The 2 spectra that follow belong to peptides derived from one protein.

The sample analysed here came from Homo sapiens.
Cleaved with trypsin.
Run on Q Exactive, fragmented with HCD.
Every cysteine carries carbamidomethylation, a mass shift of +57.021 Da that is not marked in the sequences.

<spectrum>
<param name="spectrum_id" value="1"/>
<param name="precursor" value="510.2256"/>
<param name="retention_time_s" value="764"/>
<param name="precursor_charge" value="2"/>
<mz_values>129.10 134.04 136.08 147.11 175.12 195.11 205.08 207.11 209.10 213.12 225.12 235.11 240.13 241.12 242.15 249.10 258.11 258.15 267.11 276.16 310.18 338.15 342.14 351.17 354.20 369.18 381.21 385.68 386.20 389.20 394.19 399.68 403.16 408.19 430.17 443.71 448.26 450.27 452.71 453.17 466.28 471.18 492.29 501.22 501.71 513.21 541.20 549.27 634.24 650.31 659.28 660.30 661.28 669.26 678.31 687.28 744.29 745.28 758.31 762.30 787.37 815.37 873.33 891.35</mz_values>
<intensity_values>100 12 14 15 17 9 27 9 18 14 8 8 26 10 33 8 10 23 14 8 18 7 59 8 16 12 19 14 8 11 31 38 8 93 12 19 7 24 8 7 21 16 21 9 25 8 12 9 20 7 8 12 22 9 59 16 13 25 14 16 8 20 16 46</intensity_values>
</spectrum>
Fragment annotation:
m/z 134.04: y1
m/z 136.08: immonium Y
m/z 205.08: y2
m/z 209.10: int. HA
m/z 240.13: b2-H2O
m/z 241.12: b2-NH3
m/z 249.10: int. EH-H2O
m/z 258.11: int. EQ
m/z 258.15: b2
m/z 267.11: int. EH
m/z 338.15: int. EHA
m/z 342.14: y3
m/z 369.18: b3-NH3
m/z 386.20: b3
m/z 399.68: b6-NH3^2
m/z 408.19: b6^2
m/z 443.71: b7^2
m/z 453.17: y4-H2O
m/z 471.18: y4
m/z 501.22: prec-H2O^2
m/z 501.71: prec-NH3^2
m/z 549.27: b4
m/z 634.24: y5
m/z 650.31: a5
m/z 660.30: b5-H2O
m/z 661.28: b5-NH3
m/z 678.31: b5
m/z 744.29: y6-H2O
m/z 745.28: y6-NH3
m/z 762.30: y6
m/z 787.37: a6
m/z 815.37: b6
m/z 873.33: y7-H2O
m/z 891.35: y7
What it could be: {"KEQYEHAD": 0.99}

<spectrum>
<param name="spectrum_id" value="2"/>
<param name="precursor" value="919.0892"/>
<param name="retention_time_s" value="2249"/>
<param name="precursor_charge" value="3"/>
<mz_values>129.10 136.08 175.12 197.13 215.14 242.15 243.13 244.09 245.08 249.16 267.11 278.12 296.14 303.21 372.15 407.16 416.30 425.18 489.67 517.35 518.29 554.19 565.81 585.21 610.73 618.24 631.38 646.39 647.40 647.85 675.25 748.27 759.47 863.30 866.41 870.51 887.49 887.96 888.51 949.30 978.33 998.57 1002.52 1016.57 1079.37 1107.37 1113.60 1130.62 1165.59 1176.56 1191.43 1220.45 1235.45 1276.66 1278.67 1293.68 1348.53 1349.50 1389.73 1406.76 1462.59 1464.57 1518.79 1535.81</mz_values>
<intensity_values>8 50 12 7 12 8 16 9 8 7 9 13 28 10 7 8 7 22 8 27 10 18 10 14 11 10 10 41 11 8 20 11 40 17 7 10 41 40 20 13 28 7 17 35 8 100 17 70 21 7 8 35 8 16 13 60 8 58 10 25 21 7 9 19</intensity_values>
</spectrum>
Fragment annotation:
m/z 129.10: y1-H2O
m/z 136.08: immonium Y
m/z 197.13: int. TL-H2O
m/z 215.14: int. TL
m/z 242.15: int. QI
m/z 243.13: int. EI
m/z 244.09: int. NE
m/z 245.08: int. DE
m/z 267.11: int. HE
m/z 296.14: b3
m/z 303.21: y2
m/z 372.15: int. NEQ
m/z 407.16: int. YNE
m/z 416.30: y3
m/z 425.18: b4
m/z 489.67: b8^2
m/z 517.35: y4
m/z 554.19: b9^2
m/z 565.81: y9^2
m/z 585.21: b5
m/z 610.73: b10^2
m/z 646.39: y5
m/z 675.25: b11^2
m/z 748.27: b6
m/z 759.47: y6
m/z 863.30: b7
m/z 866.41: y20^3
m/z 870.51: y7-NH3
m/z 978.33: b8
m/z 998.57: y8-H2O
m/z 1016.57: y8
m/z 1079.37: a9
m/z 1107.37: b9
m/z 1113.60: y9-NH3
m/z 1130.62: y9
m/z 1220.45: b10
m/z 1276.66: y10-NH3
m/z 1293.68: y10
m/z 1349.50: b11
m/z 1389.73: y11-NH3
m/z 1406.76: y11
m/z 1462.59: b12
m/z 1518.79: y12-NH3
m/z 1535.81: y12
What it could be: {"SAHECYDDEIQ(deam)LYNEQIETLRK": 0.99}

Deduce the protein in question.
Filensin (BFSP1, Q12934).

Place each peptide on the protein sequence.
KEQYEHAD (12-19), SAHECYDDEIQLYNEQIETLRK (255-276).

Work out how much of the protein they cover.
30 of 665 amino acid residues (5%).